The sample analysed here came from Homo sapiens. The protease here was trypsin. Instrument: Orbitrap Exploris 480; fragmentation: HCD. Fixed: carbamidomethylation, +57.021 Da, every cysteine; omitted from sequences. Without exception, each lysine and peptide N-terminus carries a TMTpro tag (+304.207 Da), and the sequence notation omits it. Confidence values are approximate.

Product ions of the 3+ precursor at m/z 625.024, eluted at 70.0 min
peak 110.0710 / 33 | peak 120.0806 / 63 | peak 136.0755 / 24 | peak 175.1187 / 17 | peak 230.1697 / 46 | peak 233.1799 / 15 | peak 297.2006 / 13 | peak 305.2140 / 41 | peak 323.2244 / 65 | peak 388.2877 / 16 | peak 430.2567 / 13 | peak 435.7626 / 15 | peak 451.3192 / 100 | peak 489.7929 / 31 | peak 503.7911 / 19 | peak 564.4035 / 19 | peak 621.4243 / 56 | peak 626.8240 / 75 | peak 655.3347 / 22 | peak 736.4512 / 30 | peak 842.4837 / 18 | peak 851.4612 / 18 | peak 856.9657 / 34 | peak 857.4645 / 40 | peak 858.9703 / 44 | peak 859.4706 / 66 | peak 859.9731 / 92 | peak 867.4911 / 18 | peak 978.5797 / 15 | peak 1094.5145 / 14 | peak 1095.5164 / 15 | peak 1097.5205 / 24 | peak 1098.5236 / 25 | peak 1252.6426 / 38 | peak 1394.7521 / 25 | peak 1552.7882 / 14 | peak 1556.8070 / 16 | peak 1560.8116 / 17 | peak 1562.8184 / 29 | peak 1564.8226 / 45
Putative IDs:
* RIGNNFMDGLK - 99%
PTMs: only the fixed ones | Formula: C70[13C]14H139N19[15N]4O22S | Calculated monoisotopic mass: 1872.0537 Da | Share of listed intensity explained: 41% | Backbone bonds with an ion: 6 of 10 | Source protein: Calponin-1 (CNN1, P51911) | Position in protein: 45-55 | Order not shown by the fragments: R1-N5
Fragment assignments:
- 120.0806: immonium F
- 305.2140: whole tag
- 430.2567: b5++
- 451.3192: y1
- 503.7911: b6++
- 564.4035: y2
- 621.4243: y3
- 626.8240: b8++
- 655.3347: b9++
- 736.4512: y4
- 842.4837: b5-NH3
- 867.4911: y5
- 1252.6426: b8
- 1394.7521: y10-H2O